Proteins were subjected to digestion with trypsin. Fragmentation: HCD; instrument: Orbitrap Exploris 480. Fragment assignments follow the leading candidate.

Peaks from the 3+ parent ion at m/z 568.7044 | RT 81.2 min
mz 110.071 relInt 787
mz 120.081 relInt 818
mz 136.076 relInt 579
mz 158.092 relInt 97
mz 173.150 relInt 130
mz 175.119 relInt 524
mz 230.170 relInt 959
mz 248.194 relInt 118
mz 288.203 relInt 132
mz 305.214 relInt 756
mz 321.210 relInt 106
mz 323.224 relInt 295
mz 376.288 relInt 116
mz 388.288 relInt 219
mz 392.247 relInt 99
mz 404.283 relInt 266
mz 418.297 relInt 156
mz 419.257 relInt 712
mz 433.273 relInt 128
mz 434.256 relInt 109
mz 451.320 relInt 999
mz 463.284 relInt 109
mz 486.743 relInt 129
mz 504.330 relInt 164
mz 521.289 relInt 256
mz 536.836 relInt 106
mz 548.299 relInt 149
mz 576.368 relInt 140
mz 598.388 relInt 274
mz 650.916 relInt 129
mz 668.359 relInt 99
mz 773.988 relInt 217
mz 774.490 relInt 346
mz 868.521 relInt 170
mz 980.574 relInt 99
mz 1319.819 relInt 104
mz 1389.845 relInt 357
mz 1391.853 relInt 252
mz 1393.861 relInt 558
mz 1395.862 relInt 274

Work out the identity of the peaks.
imm F = 120.081 | whole tag = 305.214 | a1 = 376.288 | b1 = 404.283 | y1 = 451.320 | b4^2+ = 504.330 | y2 = 598.388 | y6^2+ = 650.916 | y5 = 868.521

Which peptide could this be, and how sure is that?
[TMTpro]-VK[TMTpro]GNVFK[TMTpro]
Confidence: 99%
Close rivals: n/a

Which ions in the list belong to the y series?
y1, y2, y5 and y6.

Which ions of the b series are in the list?
b1 and b4.

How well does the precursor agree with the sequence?
m/z (calc) = 568.7045; error = -0.1 ppm.

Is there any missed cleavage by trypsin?
The missed-cleavage count is 1, with no cut after K2.